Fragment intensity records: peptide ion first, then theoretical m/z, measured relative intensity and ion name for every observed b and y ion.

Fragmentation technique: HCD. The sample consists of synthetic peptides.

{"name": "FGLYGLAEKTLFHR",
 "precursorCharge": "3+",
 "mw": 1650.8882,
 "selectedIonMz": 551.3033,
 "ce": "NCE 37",
 "peak_list": [[175.119, 52, "y1"], [205.097, 57, "b2"], [312.178, 25, "y2"], [318.181, 20, "b3"], [401.240, 12, "y6++"], [459.246, 48, "y3"], [465.761, 3, "y7++"], [501.280, 32, "y8++"], [557.822, 22, "y9++"], [572.330, 34, "y4"], [586.333, 68, "y10++"], [667.864, 78, "y11++"], [673.378, 100, "y5"], [724.406, 11, "y12++"], [752.917, 39, "y13++"], [801.473, 76, "y6"], [930.516, 69, "y7"], [1001.553, 81, "y8"], [1114.637, 16, "y9"], [1171.658, 37, "y10"], [1334.722, 8, "y11"]]}

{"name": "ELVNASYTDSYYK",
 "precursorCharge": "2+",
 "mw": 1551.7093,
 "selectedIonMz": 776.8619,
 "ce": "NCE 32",
 "peak_list": [[147.113, 13, "y1"], [243.134, 100, "b2"], [310.176, 30, "y2"], [342.202, 9, "b3"], [456.245, 3, "b4"], [470.208, 2, "y7++"], [473.239, 16, "y3"], [527.282, 7, "b5"], [560.271, 42, "y4"], [675.298, 20, "y5"], [776.346, 44, "y6"], [939.409, 48, "y7"], [1026.442, 95, "y8"], [1097.479, 52, "y9"], [1211.521, 82, "y10"], [1310.590, 29, "y11"]]}

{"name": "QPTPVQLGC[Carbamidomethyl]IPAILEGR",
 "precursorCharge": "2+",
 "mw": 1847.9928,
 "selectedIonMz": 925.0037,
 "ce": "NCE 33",
 "peak_list": [[175.119, 5, "y1"], [226.119, 12, "b2"], [232.140, 19, "y2"], [327.166, 11, "b3"], [361.183, 10, "y3"], [474.267, 20, "y4"], [523.287, 12, "b5"], [587.351, 6, "y5"], [651.346, 1, "b6"], [658.388, 3, "y6"], [663.864, 2, "y12++"], [755.441, 71, "y7"], [761.924, 12, "y14++"], [764.430, 2, "b7"], [812.448, 7, "y15++"], [860.974, 2, "y16++"], [868.525, 13, "y8"], [1028.556, 17, "y9"], [1085.577, 100, "y10"], [1094.566, 1, "b10"], [1198.661, 53, "y11"], [1326.720, 39, "y12"], [1425.788, 4, "y13"], [1522.841, 33, "y14"], [1623.889, 12, "y15"]]}

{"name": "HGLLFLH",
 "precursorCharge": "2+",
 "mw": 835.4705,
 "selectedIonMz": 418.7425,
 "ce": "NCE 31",
 "peak_list": [[156.077, 100, "y1"], [195.088, 24, "b2"], [269.161, 15, "y2"], [308.172, 17, "b3"], [416.229, 5, "y3"], [421.256, 21, "b4"], [568.324, 23, "b5"], [681.408, 8, "b6"], [699.419, 5, "y6"]]}

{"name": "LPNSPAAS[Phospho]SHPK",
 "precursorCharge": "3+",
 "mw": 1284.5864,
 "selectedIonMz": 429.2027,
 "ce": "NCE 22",
 "peak_list": [[147.113, 19, "y1"], [211.144, 16, "b2"], [234.632, 4, "y4++"], [244.166, 37, "y2"], [318.131, 3, "y5++"], [353.650, 7, "y6++"], [381.224, 3, "y3"], [412.219, 31, "b4"], [437.695, 30, "y8++"], [468.257, 5, "y4"], [481.211, 7, "y9++"], [509.272, 10, "b5"], [521.721, 13, "b10++"], [580.309, 32, "b6"], [586.758, 100, "y11++"], [635.255, 16, "y5"], [706.292, 15, "y6"], [874.382, 15, "y8"]]}

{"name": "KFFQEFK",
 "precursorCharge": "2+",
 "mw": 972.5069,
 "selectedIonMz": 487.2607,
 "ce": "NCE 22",
 "peak_list": [[147.113, 13, "y1"], [276.171, 11, "b2"], [294.181, 51, "y2"], [423.224, 6, "y3"], [551.282, 8, "y4"], [680.340, 30, "b5"], [698.351, 45, "y5"], [827.409, 14, "b6"], [845.419, 100, "y6"]]}

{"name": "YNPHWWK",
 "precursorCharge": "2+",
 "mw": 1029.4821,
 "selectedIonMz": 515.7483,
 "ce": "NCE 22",
 "peak_list": [[147.113, 4, "y1"], [278.114, 50, "b2"], [328.669, 2, "y4++"], [333.192, 4, "y2"], [377.195, 30, "y5++"], [434.217, 10, "y6++"], [512.225, 3, "b4"], [519.271, 8, "y3"], [656.330, 4, "y4"], [698.305, 3, "b5"], [753.383, 100, "y5"], [867.426, 4, "y6"], [884.384, 4, "b6"]]}